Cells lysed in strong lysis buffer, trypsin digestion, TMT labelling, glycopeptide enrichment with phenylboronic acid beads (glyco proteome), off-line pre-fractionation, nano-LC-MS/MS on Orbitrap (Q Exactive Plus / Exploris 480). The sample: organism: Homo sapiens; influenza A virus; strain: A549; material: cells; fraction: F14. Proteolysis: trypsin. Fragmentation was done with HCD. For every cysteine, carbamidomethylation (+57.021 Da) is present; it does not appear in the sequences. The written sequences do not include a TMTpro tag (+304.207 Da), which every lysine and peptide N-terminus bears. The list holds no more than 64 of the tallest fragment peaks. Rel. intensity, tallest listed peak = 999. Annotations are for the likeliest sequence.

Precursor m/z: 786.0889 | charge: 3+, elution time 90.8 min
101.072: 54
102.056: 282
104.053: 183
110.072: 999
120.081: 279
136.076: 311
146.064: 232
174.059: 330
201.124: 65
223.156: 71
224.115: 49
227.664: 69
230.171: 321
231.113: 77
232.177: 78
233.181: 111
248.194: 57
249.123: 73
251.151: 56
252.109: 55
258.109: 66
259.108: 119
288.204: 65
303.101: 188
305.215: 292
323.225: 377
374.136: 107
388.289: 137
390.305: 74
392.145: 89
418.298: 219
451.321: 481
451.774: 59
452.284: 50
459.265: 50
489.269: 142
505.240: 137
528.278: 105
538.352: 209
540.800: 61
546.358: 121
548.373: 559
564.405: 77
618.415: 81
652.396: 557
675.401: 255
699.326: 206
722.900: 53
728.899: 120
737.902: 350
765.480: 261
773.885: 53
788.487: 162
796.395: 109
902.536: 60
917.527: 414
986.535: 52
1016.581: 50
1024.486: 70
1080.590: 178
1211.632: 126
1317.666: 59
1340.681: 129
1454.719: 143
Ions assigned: 101.072 Q immonium | 102.056 E immonium | 104.053 M immonium | 110.072 H immonium | 136.076 Y immonium | 223.156 int HI-CO | 224.115 int NH-CO | 251.151 int HI | 252.109 int NH | 258.109 int QE | 305.215 cleaved tag | 390.305 a1 | 418.298 b1 | 451.321 y1 | 451.774 y5 2+ | 538.352 y2 | 546.358 b2 | 652.396 y3 | 675.401 b3 | 765.480 y4 | 788.487 b4 | 796.395 b10 2+ | 902.536 y5 | 917.527 b5 | 1016.581 y6 | 1080.590 b6 | 1211.632 b7 | 1340.681 b8 | 1454.719 b9
Suggested sequence: IQEIEYMENHINSK (99%)
Theoretical neutral mass: 2355.2390 Da
Mass error: +2.5 ppm
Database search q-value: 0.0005
From protein: Macoilin (MACO1, Q8N5G2)
Organism: Homo sapiens
Precursor neutral mass: 2355.245 Da
Order not fixed by the main ion series: none